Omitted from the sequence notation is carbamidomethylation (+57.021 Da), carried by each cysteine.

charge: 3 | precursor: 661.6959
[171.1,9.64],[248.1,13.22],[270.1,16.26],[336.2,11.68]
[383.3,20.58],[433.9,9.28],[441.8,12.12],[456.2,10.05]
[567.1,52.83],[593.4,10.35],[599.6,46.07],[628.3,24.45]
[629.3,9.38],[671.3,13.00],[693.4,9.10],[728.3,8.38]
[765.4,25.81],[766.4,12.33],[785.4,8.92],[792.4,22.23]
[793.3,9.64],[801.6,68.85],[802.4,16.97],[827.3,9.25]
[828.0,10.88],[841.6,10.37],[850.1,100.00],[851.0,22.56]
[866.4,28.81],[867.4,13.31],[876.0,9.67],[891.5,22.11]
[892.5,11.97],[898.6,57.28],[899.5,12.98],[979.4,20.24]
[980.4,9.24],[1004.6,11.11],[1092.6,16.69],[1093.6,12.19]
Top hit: GLQK[Label:13C(6)15N(2)]EEVVLLTHGDSVDK[Label:13C(6)15N(2)], 0.99
Modified residues: a heavy SILAC label on K4 and a heavy SILAC label on K18
Theoretical neutral mass: 1982.0655 Da
Share of listed intensity explained: 40%
Bonds covered: 10 of 17
Protein match: GMP synthase [glutamine-hydrolyzing] (GMPS, P49915)
Taxon: Homo sapiens
Observed mass: 1982.066 Da
Stretches of unproven order: G1-L2, Q3-E6, G13-D14, S15-V16, D17-K18
Peak labels: [(270.1, "y2"), (456.2, "y4"), (628.3, "y6"), (765.4, "y7"), (383.3, "y7^2+"), (866.4, "y8"), (433.9, "y8^2+"), (979.4, "y9"), (1092.6, "y10"), (171.1, "b2"), (693.4, "b6"), (792.4, "b7"), (891.5, "b8"), (1004.6, "b9"), (629.3, "y6 M+1"), (766.4, "y7 M+1"), (793.3, "b7 M+1"), (867.4, "y8 M+1"), (892.5, "b8 M+1"), (980.4, "y9 M+1"), (1093.6, "y10 M+1")]

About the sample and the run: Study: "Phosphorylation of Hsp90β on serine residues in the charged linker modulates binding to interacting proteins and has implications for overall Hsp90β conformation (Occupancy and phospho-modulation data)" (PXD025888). The biological material was derived from Homo sapiens. Recorded on Orbitrap Fusion. Expect fragment mass errors of up to 0.5 m/z.